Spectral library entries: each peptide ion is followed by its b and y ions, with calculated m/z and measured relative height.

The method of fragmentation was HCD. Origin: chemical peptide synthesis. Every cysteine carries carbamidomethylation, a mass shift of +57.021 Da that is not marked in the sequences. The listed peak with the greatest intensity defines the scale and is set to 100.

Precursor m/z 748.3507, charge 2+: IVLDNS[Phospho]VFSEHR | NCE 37
productMz = 175.119; rel_int = 93; id = y1
productMz = 213.160; rel_int = 90; id = b2
productMz = 312.178; rel_int = 65; id = y2
productMz = 441.220; rel_int = 11; id = y3
productMz = 528.253; rel_int = 72; id = y4
productMz = 675.321; rel_int = 100; id = y5
productMz = 774.389; rel_int = 32; id = y6
productMz = 1055.431; rel_int = 18; id = y8
productMz = 1283.542; rel_int = 12; id = y10

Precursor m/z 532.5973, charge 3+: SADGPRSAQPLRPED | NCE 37
productMz = 134.045; rel_int = 3; id = y1
productMz = 159.076; rel_int = 32; id = b2
productMz = 274.103; rel_int = 6; id = b3
productMz = 360.140; rel_int = 12; id = y3
productMz = 363.693; rel_int = 11; id = y6^2
productMz = 516.241; rel_int = 8; id = y4
productMz = 584.279; rel_int = 5; id = b6
productMz = 629.325; rel_int = 12; id = y5
productMz = 633.333; rel_int = 12; id = y11^2
productMz = 661.844; rel_int = 100; id = y12^2
productMz = 671.311; rel_int = 3; id = b7
productMz = 719.358; rel_int = 51; id = y13^2
productMz = 726.378; rel_int = 78; id = y6
productMz = 742.348; rel_int = 14; id = b8
productMz = 754.876; rel_int = 8; id = y14^2
productMz = 854.437; rel_int = 2; id = y7
productMz = 870.406; rel_int = 7; id = b9
productMz = 925.474; rel_int = 2; id = y8
productMz = 1012.506; rel_int = 3; id = y9

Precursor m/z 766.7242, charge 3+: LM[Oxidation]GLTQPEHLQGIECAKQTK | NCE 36
productMz = 147.113; rel_int = 20; id = y1
productMz = 248.160; rel_int = 22; id = y2
productMz = 261.127; rel_int = 73; id = b2
productMz = 318.148; rel_int = 100; id = b3
productMz = 376.219; rel_int = 35; id = y3
productMz = 504.314; rel_int = 25; id = y4
productMz = 575.351; rel_int = 15; id = y5
productMz = 638.340; rel_int = 5; id = y11^2
productMz = 706.869; rel_int = 32; id = y12^2
productMz = 735.382; rel_int = 32; id = y6
productMz = 771.391; rel_int = 8; id = y13^2
productMz = 819.917; rel_int = 80; id = y14^2
productMz = 864.424; rel_int = 40; id = y7
productMz = 886.434; rel_int = 8; id = b8
productMz = 934.470; rel_int = 20; id = y16^2
productMz = 977.508; rel_int = 12; id = y8
productMz = 1019.523; rel_int = 32; id = y18^2
productMz = 1034.530; rel_int = 52; id = y9
productMz = 1162.589; rel_int = 27; id = y10
productMz = 1264.635; rel_int = 8; id = b11
productMz = 1275.673; rel_int = 22; id = y11
productMz = 1412.731; rel_int = 18; id = y12
productMz = 1638.827; rel_int = 22; id = y14

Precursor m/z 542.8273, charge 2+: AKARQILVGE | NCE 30
productMz = 148.060; rel_int = 39; id = y1
productMz = 200.139; rel_int = 6; id = b2
productMz = 205.082; rel_int = 69; id = y2
productMz = 271.176; rel_int = 1; id = b3
productMz = 278.172; rel_int = 2; id = b5^2
productMz = 304.150; rel_int = 31; id = y3
productMz = 334.714; rel_int = 19; id = b6^2
productMz = 391.256; rel_int = 83; id = b7^2
productMz = 417.234; rel_int = 7; id = y4
productMz = 440.790; rel_int = 100; id = b8^2
productMz = 469.301; rel_int = 18; id = b9^2
productMz = 507.309; rel_int = 4; id = y9^2
productMz = 555.336; rel_int = 4; id = b5
productMz = 668.420; rel_int = 31; id = b6
productMz = 781.504; rel_int = 76; id = b7
productMz = 814.478; rel_int = 4; id = y7
productMz = 880.573; rel_int = 45; id = b8
productMz = 885.515; rel_int = 20; id = y8
productMz = 937.594; rel_int = 11; id = b9

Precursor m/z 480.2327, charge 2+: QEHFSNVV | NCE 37
productMz = 118.086; rel_int = 94; id = y1
productMz = 217.155; rel_int = 18; id = y2
productMz = 258.108; rel_int = 5; id = b2
productMz = 315.138; rel_int = 5; id = b5^2
productMz = 372.159; rel_int = 12; id = b6^2
productMz = 395.167; rel_int = 100; id = b3
productMz = 542.236; rel_int = 26; id = b4
productMz = 629.268; rel_int = 27; id = b5
productMz = 743.311; rel_int = 46; id = b6
productMz = 842.379; rel_int = 5; id = b7

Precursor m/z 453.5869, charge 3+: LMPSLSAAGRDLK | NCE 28
productMz = 147.113; rel_int = 4; id = y1
productMz = 245.132; rel_int = 10; id = b2
productMz = 260.197; rel_int = 20; id = y2
productMz = 409.230; rel_int = 3; id = y8^2
productMz = 465.772; rel_int = 7; id = y9^2
productMz = 509.288; rel_int = 15; id = y10^2
productMz = 557.814; rel_int = 100; id = y11^2
productMz = 588.346; rel_int = 4; id = y5
productMz = 623.335; rel_int = 4; id = y12^2
productMz = 659.383; rel_int = 7; id = y6
productMz = 730.421; rel_int = 6; id = y7
productMz = 817.453; rel_int = 14; id = y8
productMz = 930.537; rel_int = 6; id = y9
productMz = 1017.569; rel_int = 6; id = y10

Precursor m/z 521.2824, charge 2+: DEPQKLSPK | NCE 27
productMz = 147.113; rel_int = 2; id = y1
productMz = 244.166; rel_int = 7; id = y2
productMz = 245.077; rel_int = 14; id = b2
productMz = 331.198; rel_int = 5; id = y3
productMz = 399.248; rel_int = 100; id = y7^2
productMz = 444.282; rel_int = 2; id = y4
productMz = 463.769; rel_int = 13; id = y8^2
productMz = 572.377; rel_int = 4; id = y5
productMz = 711.367; rel_int = 2; id = b6
productMz = 797.488; rel_int = 31; id = y7